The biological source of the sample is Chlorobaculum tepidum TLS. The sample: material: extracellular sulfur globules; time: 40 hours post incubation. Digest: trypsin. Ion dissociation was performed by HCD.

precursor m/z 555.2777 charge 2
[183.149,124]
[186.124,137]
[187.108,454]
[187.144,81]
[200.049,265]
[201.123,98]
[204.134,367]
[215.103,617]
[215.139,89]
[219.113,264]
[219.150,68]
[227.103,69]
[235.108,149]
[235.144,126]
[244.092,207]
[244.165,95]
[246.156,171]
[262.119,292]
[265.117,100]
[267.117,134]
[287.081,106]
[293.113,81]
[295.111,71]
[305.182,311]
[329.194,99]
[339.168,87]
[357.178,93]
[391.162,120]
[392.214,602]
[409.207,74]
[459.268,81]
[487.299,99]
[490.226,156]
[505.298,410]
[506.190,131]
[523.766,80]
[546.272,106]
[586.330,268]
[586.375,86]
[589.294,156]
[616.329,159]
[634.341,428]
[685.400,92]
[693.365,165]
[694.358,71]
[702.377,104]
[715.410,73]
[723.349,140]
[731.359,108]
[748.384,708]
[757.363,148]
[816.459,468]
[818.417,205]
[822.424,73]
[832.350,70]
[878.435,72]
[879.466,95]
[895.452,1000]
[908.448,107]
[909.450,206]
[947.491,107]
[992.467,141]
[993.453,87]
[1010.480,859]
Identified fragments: 204.13 = y2; 305.18 = y3; 392.21 = y4; 505.30 = y5; 634.34 = y6; 748.38 = y7; 895.45 = y8; 1010.48 = y9; 215.10 = b2; 186.12 = y2-H2O; 616.33 = y6-H2O; 731.36 = y7-NH3; 992.47 = y9-H2O; 993.45 = y9-NH3; 187.11 = a2; 546.27 = precursor-H2O++; 201.12 = internal LS; 244.09 = internal NE; 262.12 = internal FN; 339.17 = internal NEL-H2O; 357.18 = internal NEL; 391.16 = internal FNE; 506.19 = internal DFNE
Suggested sequence: VDFNELSTGK (high, 99%)
Modified residues: none; Calculated mass: 1108.5401 Da; Mass error: +0.7 ppm; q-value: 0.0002; Source protein: D-alanyl-D-alanine carboxypeptidase (dacA, Q8KCZ2); Protein positions: 207-216; Neutral mass: 1108.541 Da; Order taken from the database: G9-K10